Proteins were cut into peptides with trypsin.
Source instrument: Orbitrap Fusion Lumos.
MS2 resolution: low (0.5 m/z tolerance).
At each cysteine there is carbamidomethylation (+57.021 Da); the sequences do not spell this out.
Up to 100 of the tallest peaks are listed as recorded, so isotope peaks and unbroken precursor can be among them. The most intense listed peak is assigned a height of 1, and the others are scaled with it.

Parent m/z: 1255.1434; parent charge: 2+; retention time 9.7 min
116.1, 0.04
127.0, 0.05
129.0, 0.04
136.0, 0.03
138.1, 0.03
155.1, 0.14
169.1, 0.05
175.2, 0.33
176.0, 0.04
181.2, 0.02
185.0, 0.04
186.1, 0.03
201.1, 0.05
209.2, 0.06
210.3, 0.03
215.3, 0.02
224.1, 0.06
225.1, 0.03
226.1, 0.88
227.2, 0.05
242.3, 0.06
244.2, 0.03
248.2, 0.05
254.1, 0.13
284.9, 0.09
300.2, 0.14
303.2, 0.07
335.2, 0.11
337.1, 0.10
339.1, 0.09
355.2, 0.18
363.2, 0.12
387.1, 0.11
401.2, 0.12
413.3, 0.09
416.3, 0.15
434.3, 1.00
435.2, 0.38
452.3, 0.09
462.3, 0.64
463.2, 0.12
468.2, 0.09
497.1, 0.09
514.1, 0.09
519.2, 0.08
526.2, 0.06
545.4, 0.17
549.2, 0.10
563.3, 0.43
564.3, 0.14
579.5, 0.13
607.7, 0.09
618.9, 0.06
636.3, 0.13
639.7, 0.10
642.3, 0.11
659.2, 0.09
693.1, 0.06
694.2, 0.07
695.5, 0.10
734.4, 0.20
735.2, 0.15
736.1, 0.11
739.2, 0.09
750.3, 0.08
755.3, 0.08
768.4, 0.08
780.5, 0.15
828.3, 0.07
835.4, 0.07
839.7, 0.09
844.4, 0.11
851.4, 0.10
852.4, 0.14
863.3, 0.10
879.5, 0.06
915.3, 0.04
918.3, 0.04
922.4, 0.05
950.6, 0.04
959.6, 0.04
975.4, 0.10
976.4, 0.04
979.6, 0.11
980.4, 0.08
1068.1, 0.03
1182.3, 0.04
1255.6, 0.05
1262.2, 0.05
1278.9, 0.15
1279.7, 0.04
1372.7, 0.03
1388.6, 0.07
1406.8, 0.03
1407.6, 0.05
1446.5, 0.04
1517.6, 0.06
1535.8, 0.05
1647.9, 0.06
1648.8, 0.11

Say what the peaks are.
- y1, 175.2
- y2, 303.2
- y3, 416.3
- y4, 579.5
- y5, 636.3
- y7, 780.5
- y8, 851.4
- y10, 979.6
- y14, 1406.8
- y16, 1647.9
- b2, 209.2
- b4, 363.2
- b5, 462.3
- b6, 563.3
- b8, 734.4
- b3-H2O, 248.2
- b6-H2O, 545.4
- b9-H2O, 844.4
- a2, 181.2
- a4, 335.2
- a5, 434.3
- imm. Y, 136.0
- b5 iso1, 463.2
- b6 iso1, 564.3
- y10 iso1, 980.4

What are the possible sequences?
[-17.0265]-QPGPVTNGQLQQPTTGAASGGYIKR
How sure: 99%
Runners-up: none close

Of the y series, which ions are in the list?
y1, y2, y3, y4, y5, y7, y8, y10, y14 and y16.

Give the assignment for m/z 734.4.
m/z 734.4 = b8; the first 8 residues (QPGPVTNG), charge 1+.